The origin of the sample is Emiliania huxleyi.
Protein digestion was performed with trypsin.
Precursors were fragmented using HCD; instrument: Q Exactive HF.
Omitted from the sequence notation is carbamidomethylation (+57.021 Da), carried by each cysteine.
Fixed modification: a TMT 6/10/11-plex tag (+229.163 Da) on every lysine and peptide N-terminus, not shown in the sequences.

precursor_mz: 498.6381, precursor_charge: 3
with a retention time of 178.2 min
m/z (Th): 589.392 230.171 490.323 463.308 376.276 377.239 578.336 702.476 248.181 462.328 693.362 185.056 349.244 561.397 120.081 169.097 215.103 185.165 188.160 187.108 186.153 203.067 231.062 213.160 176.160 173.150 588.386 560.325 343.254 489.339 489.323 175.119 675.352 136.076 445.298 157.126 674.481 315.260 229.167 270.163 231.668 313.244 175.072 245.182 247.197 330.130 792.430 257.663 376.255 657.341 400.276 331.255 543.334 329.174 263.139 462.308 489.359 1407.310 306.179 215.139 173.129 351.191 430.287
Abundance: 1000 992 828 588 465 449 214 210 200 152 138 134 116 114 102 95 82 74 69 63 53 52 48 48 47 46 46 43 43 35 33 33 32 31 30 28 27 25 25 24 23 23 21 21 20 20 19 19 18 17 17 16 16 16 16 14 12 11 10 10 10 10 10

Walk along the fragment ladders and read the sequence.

From precursor m/z 498.6381 and charge 3+, the neutral mass comes to 1492.892 Da.

y ladder (C-terminus first), start = water + proton (19.018):
y1 376.276: +357.258 = K(+229.16)
y2 463.308: +87.032 = S
y3 578.336: +115.028 = D
y4 693.362: +115.026 = D
y5 792.430: +99.068 = V
Last y ion to whole peptide (MH+): 701.47 = unidentified residues

b ladder, starting at 1.007 for a proton, read from the N-terminus:
b1 377.239: +376.232 = F with the terminal +229.16
b2 490.323: +113.084 = L/I
b3 589.392: +99.069 = V
b4 702.476: +113.084 = L/I

Peptide matched to the spectrum: FIVIVDDSK, computed mass 1492.891 Da. The mass differences alone cannot distinguish L from I.

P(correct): 0.99
Peak identities: 589.392 b3, 230.171 intact tag, 490.323 b2, 463.308 y2, 376.276 y1, 377.239 b1, 578.336 y3, 702.476 b4, 462.328 a2, 693.362 y4, 185.056 DS-H2O internal, 349.244 a1, 561.397 a3, 120.081 imm F, 215.103 VD internal, 185.165 IV-CO internal, 187.108 VD-CO internal, 203.067 DS internal, 231.062 DD internal, 213.160 IV internal, 560.325 y3-H2O, 675.352 y4-H2O, 445.298 y2-H2O, 674.481 a4, 175.072 DS-CO internal, 330.130 VDD internal, 792.430 y5